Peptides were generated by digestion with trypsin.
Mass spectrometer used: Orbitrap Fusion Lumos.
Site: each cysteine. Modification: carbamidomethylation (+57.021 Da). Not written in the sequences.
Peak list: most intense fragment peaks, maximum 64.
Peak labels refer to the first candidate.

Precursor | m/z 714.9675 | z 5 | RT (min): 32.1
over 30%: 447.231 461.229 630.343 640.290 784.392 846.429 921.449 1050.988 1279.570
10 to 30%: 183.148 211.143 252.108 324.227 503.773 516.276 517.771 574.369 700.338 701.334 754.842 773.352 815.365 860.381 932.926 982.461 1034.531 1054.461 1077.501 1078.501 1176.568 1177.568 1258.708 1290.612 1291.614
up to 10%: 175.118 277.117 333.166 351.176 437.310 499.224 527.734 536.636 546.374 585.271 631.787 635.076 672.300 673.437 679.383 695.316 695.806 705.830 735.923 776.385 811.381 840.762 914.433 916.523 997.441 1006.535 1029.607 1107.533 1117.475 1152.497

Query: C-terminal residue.
That is arginine (R).

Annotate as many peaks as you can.
461.229 (b9^2), 921.449 (b9), 846.429 (y23^3), 640.290 (y12^2), 1050.988 (y19^2), 784.392 (b8), 1279.570 (y12), 860.381 (y8), 517.771 (b10^2), 932.926 (y17^2), 1034.531 (b10), 324.227 (IPI internal), 982.461 (y18^2), 1054.461 (y10), 773.352 (y7), 754.842 (y14^2), 183.148 (IP-CO internal), 211.143 (IP internal), 574.369 (PILIH internal), 695.806 (y13-NH3^2), 351.176 (HVN internal), 437.310 (IPIL internal), 673.437 (PILIHV internal), 672.300 (y6), 776.385 (y21^3), 1107.533 (y20^2), 679.383 (b13^2), 1006.535 (a10), 499.224 (y9^2), 695.316 (y13-H2O^2), 997.441 (y9), 811.381 (y15^2), 536.636 (b15^3), 175.118 (y1), 527.734 (y10^2), 585.271 (y5), 735.923 (b14^2)

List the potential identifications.
AGAVAREEHIPILIHVNELTQPQGHSTSGSHER - 99%

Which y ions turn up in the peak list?
y1, y5, y6, y7, y8, y9, y10, y12, y14, y15, y17, y18, y19, y20, y21 and y23.

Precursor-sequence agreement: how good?
Theoretical m/z = 714.9690, thus error = -2.1 ppm.

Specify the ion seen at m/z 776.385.
mz=776.385; ion=y21^3; description=the last 21 residues (LIHVNELTQPQGHSTSGSHER), charge 3+

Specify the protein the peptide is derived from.
3-methyl-2-oxobutanoate dehydrogenase (2-methylpropanoyl-transferring) (Fjoh_4512, A5FBA2), residues 269 to 301.